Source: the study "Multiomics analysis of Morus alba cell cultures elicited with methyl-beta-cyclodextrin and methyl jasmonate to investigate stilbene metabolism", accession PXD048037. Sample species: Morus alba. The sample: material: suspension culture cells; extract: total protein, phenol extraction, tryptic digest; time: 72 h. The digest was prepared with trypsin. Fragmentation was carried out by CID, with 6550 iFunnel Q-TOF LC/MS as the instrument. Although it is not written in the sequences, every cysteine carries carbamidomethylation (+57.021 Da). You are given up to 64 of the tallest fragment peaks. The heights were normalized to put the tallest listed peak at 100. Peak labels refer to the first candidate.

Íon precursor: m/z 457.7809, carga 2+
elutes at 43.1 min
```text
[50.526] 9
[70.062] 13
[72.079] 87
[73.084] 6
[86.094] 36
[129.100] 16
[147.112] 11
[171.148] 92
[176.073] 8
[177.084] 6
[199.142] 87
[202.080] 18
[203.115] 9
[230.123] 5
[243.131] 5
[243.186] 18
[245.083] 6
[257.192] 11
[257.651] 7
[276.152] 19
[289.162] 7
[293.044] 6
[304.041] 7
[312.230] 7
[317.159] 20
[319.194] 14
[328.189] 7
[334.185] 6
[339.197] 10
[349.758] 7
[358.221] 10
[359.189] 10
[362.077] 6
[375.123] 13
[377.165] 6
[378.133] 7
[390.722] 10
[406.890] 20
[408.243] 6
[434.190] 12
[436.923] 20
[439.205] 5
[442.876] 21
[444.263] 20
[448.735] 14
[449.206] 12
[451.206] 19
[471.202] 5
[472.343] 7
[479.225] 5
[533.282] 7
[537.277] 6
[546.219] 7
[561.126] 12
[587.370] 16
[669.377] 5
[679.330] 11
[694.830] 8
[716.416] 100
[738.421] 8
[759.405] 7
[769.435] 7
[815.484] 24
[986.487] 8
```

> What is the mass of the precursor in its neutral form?
913.547 Da, calculated as (m/z − 1.00728) × 2.

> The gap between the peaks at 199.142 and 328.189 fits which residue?
The match is glutamate (E): gap 129.047, residue mass 129.043.

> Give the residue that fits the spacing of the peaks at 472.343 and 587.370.
Gap: 115.027 | Match: aspartate (D) | Residue mass: 115.027

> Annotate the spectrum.
y(1) +K 147.11 | y(4) +VLI 472.34 | y(5) +D 587.37 | y(6) +E 716.42 | y(7) +V 815.48 | y(7)(2+) 408.24 | b(2) +VV 199.14 | b(3) +E 328.19 | y(1)-H2O 129.10 | a(2) 171.15 | immonium V 72.08 | immonium L/I 86.09 | immonium V isotope 73.08

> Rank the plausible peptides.
VVEDVLIK (confident)

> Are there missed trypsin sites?
No site was missed.

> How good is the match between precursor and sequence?
A theoretical m/z of 457.7815 puts the error at -1.3 ppm.

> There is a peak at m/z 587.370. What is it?
The ion y(5) accounts for m/z 587.370: the last 5 residues (DVLIK), charge 1+.